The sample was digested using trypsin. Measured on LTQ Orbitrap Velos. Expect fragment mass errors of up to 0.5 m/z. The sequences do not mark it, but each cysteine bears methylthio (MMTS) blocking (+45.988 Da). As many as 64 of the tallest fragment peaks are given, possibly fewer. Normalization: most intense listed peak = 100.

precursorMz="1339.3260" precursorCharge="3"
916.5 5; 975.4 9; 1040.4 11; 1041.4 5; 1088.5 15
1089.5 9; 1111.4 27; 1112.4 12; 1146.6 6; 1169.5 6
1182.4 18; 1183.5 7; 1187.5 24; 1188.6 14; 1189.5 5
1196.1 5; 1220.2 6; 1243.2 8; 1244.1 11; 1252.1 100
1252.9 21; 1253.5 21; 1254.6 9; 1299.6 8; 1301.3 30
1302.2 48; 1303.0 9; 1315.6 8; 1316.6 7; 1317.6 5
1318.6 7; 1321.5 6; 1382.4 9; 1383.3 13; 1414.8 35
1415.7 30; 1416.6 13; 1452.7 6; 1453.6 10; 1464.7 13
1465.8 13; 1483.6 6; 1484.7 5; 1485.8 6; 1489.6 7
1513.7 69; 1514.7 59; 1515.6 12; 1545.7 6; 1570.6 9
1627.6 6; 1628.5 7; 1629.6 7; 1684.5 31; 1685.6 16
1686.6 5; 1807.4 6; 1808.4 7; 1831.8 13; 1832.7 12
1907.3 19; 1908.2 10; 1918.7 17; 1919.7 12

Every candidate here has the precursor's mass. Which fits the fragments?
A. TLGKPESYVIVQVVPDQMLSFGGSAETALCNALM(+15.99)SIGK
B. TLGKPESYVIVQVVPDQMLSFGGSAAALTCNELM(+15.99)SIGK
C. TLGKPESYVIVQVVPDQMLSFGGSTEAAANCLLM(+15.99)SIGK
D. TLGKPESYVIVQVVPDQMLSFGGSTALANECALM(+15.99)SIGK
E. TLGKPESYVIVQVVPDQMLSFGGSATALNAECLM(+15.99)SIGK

Answer: C
Counting the matched b and y ions gives 23 for A, 20 for B, 27 for C, 21 for D and 20 for E.

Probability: 90%
Annotation: 916.5 is y18 2+, 975.4 is b9, 1040.4 is y9, 1041.4 is y9 isotope, 1088.5 is b10, 1089.5 is b10 isotope, 1111.4 is y10, 1112.4 is y10 isotope, 1169.5 is b11-H2O, 1182.4 is y11, 1183.5 is y11 isotope, 1187.5 is b11, 1188.6 is b11 isotope, 1252.1 is y24 2+, 1253.5 is y12, 1254.6 is y12 isotope, 1301.3 is y25 2+, 1315.6 is b12, 1316.6 is b12 isotope, 1382.4 is b26 2+, 1414.8 is b13, 1415.7 is b13 isotope, 1453.6 is b28 2+, 1464.7 is y28 2+, 1483.6 is y14, 1484.7 is y14 isotope, 1485.8 is a14, 1513.7 is b14, 1514.7 is b14 isotope, 1545.7 is b30 2+, 1570.6 is y15, 1627.6 is y16, 1628.5 is y16 isotope, 1684.5 is y17, 1685.6 is y17 isotope, 1831.8 is y18, 1832.7 is y18 isotope, 1907.3 is b36 2+, 1918.7 is y19, 1919.7 is y19 isotope